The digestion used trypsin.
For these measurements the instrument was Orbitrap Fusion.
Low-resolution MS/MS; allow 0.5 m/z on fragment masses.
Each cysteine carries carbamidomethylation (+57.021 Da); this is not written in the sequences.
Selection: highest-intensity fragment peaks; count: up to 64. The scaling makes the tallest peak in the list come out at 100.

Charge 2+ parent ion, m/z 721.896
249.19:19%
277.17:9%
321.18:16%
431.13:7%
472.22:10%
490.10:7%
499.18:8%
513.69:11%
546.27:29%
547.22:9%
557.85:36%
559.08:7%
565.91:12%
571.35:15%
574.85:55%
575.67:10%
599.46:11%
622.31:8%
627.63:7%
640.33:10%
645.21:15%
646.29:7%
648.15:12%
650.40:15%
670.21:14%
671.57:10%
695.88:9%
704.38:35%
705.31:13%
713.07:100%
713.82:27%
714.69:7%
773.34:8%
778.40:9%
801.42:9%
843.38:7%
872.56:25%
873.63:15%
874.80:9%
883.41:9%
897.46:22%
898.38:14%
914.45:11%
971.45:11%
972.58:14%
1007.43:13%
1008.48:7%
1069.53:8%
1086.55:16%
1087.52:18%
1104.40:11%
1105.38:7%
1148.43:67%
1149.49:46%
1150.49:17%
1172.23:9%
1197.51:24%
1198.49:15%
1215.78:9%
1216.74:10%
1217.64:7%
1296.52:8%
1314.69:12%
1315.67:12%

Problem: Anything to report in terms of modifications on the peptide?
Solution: No, none to report.

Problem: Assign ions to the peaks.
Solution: 472.22 b4; 546.27 y5; 547.22 y5 13C; 571.35 b5; 599.46 b11++ or y11-H2O++; 645.21 y6; 646.29 y6 13C; 670.21 b6; 713.07 p-H2O++; 773.34 y7; 872.56 y8; 873.63 y8 13C; 897.46 b8; 898.38 b8 13C; 971.45 y9; 1069.53 y10-NH3; 1086.55 y10; 1197.51 b11; 1198.49 b11 13C; 1215.78 y11; 1314.69 y12

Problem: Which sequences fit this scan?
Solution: KVEDVVQVGQDVK
Posterior probability: 99%
Competing matches: nothing close

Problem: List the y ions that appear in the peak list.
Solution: y5, y6, y7, y8, y9, y10, y11 and y12.